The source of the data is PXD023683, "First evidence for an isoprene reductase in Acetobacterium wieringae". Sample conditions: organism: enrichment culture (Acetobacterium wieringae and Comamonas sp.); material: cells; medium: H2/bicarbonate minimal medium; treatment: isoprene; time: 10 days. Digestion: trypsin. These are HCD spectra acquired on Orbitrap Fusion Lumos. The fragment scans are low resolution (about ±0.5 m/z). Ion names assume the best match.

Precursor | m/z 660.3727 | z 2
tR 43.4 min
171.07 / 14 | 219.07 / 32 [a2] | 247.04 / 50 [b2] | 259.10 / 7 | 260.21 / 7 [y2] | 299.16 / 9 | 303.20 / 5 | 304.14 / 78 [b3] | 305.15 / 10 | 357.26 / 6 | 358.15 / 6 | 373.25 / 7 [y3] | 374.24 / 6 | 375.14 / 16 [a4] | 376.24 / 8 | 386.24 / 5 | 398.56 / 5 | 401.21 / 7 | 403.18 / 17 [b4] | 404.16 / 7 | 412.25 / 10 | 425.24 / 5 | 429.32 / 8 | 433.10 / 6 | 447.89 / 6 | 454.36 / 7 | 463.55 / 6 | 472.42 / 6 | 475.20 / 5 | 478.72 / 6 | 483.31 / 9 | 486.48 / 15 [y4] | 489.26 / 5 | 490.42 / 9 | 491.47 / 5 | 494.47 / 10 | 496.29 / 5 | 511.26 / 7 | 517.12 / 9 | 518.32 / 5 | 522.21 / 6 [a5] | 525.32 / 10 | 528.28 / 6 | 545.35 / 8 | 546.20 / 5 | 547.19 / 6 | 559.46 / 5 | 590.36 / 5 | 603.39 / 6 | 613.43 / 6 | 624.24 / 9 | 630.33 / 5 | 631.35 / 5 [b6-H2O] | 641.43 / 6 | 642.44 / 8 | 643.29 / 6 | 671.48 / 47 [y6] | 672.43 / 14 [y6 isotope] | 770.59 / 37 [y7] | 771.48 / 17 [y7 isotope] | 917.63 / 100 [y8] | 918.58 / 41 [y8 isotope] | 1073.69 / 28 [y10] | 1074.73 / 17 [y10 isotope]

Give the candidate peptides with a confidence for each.
* DMGVFVGQLLLK [confident]

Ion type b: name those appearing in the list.
b2, b3 and b4.

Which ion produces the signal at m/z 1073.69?
The annotation at m/z 1073.69 is y10, which stands for the last 10 residues (GVFVGQLLLK), charge 1+.